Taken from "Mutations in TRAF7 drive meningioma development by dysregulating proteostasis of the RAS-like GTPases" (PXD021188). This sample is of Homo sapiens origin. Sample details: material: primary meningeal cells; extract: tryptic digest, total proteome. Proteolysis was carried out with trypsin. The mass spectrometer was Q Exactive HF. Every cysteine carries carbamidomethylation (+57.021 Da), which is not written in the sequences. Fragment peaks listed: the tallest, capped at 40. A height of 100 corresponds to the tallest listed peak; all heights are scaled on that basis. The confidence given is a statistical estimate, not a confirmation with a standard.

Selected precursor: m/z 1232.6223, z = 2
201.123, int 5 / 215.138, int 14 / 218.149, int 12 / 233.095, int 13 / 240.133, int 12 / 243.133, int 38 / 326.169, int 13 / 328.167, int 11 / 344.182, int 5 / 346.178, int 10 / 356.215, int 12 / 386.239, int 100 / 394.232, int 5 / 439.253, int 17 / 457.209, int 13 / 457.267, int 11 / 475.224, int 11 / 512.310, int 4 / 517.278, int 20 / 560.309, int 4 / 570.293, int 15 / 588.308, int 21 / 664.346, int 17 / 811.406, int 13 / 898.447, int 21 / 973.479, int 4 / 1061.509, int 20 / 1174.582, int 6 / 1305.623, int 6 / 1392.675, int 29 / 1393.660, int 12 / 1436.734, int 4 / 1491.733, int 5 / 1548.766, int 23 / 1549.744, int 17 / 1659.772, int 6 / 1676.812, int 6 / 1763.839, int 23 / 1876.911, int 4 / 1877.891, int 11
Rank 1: LEITMLSQGVSMLYSFFMPAAK - 99%
Elemental formula: C113H178N24O31S3
Calculated monoisotopic mass: 2463.2252 Da
Intensity explained: 91%
Source protein: Ubiquitin-like modifier-activating enzyme 1 (UBA1, P22314)
Residues: 985-1006
Residues the ladder does not order: L1-E2, P19-A20, A21-K22
Ion assignments:
m/z 218.149: y2 +AK
m/z 386.239: y4 +PA
m/z 517.278: y5 +M
m/z 664.346: y6 +F
m/z 811.406: y7 +F
m/z 898.447: y8 +S
m/z 1061.509: y9 +Y
m/z 1174.582: y10 +L
m/z 1305.623: y11 +M
m/z 1392.675: y12 +S
m/z 1491.733: y13 +V
m/z 1548.766: y14 +G
m/z 1676.812: y15 +Q
m/z 1763.839: y16 +S
m/z 1876.911: y17 +L
m/z 243.133: b2 +LE
m/z 356.215: b3 +I
m/z 457.267: b4 +T
m/z 588.308: b5 +M
m/z 201.123: y2-NH3
m/z 1659.772: y15-NH3
m/z 439.253: b4-H2O
m/z 570.293: b5-H2O
m/z 1549.744: b14-NH3
m/z 215.138: a2
m/z 560.309: a5
m/z 233.095: TM internal
m/z 240.133: PAA internal
m/z 326.169: EIT-H2O internal
m/z 328.167: ITM-H2O internal
m/z 344.182: EIT internal
m/z 346.178: ITM internal
m/z 475.224: EITM internal